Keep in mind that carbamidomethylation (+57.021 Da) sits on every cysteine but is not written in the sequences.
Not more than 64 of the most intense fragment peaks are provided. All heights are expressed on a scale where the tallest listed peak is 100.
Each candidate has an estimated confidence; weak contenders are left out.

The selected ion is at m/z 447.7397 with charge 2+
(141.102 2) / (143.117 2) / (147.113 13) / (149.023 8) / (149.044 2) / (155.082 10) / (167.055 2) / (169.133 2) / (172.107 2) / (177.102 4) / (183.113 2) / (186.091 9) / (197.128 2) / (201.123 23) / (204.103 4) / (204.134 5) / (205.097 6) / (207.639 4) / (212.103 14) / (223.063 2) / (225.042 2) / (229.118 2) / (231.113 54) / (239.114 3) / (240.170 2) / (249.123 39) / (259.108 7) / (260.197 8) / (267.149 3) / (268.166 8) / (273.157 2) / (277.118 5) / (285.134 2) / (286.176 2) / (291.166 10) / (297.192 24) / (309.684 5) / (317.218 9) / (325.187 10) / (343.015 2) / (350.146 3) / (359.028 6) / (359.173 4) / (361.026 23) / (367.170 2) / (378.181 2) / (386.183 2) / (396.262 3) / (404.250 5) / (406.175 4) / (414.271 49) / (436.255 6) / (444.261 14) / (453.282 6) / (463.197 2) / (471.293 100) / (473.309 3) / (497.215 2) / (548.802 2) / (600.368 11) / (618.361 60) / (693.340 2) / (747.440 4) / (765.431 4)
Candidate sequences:
  EFFGPGLK (confidence 99%)
Modifications: none
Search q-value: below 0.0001
Protein: Phenylalanine--tRNA ligase alpha subunit (pheS, Q6MMJ2)
Location: 235-242
Protein's organism: Bdellovibrio bacteriovorus
Observed mass: 893.465 Da
Labelled peaks:
y5 471.293
y6 618.361
y4 414.271
a2 249.123
internal-GPG 212.103
y1 147.113
internal-GP 155.082
internal-GPGL 325.187
y3 317.218
internal-PGL 268.166
y2 260.197
b2-H2O 259.108
internal-FG 205.097
y6^2 309.684
b2 277.118
internal-FG-CO 177.102
y4^2 207.639
b3-H2O 406.175
y7 765.431
internal-FGPG 359.173
y4-H2O 396.262
b4-H2O 463.197

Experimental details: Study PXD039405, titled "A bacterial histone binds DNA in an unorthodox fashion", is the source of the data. Recorded for this sample: organism: Bdellovibrio bacteriovorus; material: cells; extract: whole cell extract; method: Q Exactive, HCD, 120 min gradient. The sample was digested using trypsin. The experiment used HCD for fragmentation.